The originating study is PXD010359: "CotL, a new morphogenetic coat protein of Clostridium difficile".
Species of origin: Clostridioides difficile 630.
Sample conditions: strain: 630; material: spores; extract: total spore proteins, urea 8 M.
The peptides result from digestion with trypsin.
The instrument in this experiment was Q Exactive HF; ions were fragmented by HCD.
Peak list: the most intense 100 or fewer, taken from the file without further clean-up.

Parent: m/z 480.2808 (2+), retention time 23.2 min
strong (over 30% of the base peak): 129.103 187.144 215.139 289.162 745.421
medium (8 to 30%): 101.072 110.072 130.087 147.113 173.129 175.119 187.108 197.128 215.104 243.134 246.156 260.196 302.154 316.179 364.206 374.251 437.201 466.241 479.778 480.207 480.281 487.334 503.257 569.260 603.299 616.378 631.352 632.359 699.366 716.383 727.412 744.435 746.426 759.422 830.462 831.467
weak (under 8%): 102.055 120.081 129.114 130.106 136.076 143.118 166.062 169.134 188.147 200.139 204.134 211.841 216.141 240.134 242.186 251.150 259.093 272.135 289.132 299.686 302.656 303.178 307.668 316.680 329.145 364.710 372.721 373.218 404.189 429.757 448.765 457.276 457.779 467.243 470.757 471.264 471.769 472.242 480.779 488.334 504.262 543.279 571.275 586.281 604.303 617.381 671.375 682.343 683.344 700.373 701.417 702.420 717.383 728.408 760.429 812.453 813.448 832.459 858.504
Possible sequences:
* TLEELKAR (99%)
Error: +2.4 ppm | Intensity explained: 38% | Bonds covered: 7 of 7 | From protein: Carbamoyl phosphate synthase large chain (carB1, Q181J0) | Species: Clostridioides difficile | Precursor neutral mass: 958.547 Da
Interpreted peaks: 102.055 (imm(E)); 129.114 (imm(R)); 175.119 (y1); 187.144 (a2); 188.147 (a2 isotope); 197.128 (b2-H2O); 215.139 (b2); 216.141 (b2 isotope); 246.156 (y2); 299.686 (y5-H2O^2+); 364.206 (y6-H2O^2+); 364.710 (y6-H2O^2+ isotope); 373.218 (y6^2+); 374.251 (y3); 429.757 (y7^2+); 480.281 (parent^2+); 480.779 (parent^2+ isotope); 487.334 (y4); 488.334 (y4 isotope); 616.378 (y5); 617.381 (y5 isotope); 727.412 (y6-H2O); 745.421 (y6); 746.426 (y6 isotope); 858.504 (y7)